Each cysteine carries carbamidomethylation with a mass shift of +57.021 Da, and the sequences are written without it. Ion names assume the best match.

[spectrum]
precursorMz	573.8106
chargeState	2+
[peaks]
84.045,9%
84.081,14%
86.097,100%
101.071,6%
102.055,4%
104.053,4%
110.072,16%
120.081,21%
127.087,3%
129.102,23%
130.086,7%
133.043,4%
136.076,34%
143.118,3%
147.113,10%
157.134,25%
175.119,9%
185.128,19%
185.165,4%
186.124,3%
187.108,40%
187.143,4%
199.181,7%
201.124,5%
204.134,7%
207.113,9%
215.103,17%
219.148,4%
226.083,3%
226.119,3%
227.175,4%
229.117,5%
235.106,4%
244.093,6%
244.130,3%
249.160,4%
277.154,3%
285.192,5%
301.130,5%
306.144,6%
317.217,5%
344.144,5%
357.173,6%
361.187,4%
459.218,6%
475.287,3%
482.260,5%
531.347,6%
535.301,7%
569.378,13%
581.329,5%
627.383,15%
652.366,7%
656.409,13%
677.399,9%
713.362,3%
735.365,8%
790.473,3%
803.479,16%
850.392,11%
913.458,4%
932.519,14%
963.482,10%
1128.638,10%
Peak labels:
175.119  y_1
569.378  y_5
285.192  y_5 2+
656.409  y_6
803.479  y_7
932.519  y_8
215.103  b_2
344.144  b_3
187.108  a_2
84.045  immonium E-H2O
86.097  immonium L/I
102.055  immonium E
120.081  immonium F
Proposed peptides:
1. DVEFSPALLR | confident, 99%
Modified residues: none
Calculated monoisotopic mass: 1145.6081 Da
Share of listed intensity explained: 41%
Backbone bonds with an ion: 5 of 9
Taxon: Nematostella vectensis
Neutral mass: 1145.607 Da
Stretches of unproven order: D1-V2, P6-L9

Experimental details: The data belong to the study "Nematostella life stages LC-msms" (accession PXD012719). The sample was taken from Nematostella vectensis. Proteolysis: trypsin. The mass spectrometer was Q Exactive. Note that fragments of known charge are reported as if singly charged.